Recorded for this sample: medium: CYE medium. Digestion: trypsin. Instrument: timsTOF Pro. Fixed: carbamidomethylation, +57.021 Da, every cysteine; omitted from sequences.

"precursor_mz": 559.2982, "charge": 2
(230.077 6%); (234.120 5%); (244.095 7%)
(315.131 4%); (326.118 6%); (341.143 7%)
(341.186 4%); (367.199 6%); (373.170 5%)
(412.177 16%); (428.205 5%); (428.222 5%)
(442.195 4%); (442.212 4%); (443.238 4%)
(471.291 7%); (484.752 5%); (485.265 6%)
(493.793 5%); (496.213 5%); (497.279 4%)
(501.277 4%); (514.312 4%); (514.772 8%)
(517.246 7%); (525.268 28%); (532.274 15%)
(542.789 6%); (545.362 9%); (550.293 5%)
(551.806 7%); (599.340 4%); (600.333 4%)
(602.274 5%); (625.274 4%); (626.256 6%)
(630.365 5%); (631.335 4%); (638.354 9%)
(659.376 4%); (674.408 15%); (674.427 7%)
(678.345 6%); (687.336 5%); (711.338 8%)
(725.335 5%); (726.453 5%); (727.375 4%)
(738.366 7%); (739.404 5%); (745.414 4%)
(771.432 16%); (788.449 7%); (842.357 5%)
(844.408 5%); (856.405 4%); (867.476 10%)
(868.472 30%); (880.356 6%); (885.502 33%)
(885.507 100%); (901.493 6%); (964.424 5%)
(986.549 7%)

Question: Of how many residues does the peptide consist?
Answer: 10 residues long.

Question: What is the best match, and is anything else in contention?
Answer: MTPNEALITK
Confidence in the match: almost certain

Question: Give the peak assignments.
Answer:
- y8, 885.502
- y8-NH3, 868.472
- internal-PNEAL, 525.268
- y6, 674.408
- y5, 545.362
- y9, 986.549
- internal-PNE, 341.143
- y7, 788.449
- b6-H2O, 626.256
- y9-NH3++, 485.265
- prec-H2O++, 550.293
- internal-NEA, 315.131
- internal-TPNE, 442.195

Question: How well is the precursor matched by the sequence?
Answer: The theoretical value, m/z 559.2997, yields a relative error of -2.7 ppm.